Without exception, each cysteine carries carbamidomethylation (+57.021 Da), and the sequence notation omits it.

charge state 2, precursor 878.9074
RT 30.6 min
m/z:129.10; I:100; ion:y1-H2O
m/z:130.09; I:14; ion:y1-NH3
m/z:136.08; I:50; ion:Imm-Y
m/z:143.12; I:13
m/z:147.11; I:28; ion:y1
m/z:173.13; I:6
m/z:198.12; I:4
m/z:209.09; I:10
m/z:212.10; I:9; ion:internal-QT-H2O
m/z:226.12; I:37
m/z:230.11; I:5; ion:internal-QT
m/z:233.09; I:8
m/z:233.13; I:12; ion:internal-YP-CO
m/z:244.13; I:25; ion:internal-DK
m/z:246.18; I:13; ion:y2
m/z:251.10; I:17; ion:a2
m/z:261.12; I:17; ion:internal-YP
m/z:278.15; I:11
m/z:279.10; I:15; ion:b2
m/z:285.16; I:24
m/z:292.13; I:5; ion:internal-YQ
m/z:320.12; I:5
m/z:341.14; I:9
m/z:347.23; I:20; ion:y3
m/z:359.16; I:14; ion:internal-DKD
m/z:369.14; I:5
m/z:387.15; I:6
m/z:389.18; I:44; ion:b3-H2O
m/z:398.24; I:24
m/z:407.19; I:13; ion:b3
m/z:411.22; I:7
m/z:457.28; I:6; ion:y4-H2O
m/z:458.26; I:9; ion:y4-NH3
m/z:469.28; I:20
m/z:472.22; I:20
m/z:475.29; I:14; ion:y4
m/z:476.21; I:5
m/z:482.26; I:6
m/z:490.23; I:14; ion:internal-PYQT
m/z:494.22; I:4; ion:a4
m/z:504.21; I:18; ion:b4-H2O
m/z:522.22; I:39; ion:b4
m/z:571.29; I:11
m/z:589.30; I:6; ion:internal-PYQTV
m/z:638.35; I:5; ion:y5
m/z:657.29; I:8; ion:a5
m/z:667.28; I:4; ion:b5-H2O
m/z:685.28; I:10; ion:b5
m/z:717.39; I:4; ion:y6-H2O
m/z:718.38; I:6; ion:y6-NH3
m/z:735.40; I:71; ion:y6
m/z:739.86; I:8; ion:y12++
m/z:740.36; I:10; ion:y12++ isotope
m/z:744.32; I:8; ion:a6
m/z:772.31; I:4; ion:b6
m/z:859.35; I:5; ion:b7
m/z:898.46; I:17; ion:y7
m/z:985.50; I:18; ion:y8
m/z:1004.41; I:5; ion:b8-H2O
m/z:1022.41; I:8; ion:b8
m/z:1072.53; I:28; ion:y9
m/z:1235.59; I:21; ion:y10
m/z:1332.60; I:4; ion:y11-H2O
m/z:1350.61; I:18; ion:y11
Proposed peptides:
1. YDKDYSSYPYQTVK - 99%
Formula: C81H113N17O27
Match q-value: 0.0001
From protein: Vitamin B12 transporter BtuB (btuB, Q8X714)
Taxon: Escherichia coli
Measured neutral mass: 1755.800 Da
Order not shown by the fragments: Y1-D2

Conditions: Species: Escherichia coli. Protein digestion was performed with trypsin. The instrument in this experiment was Q Exactive; ions were fragmented by HCD.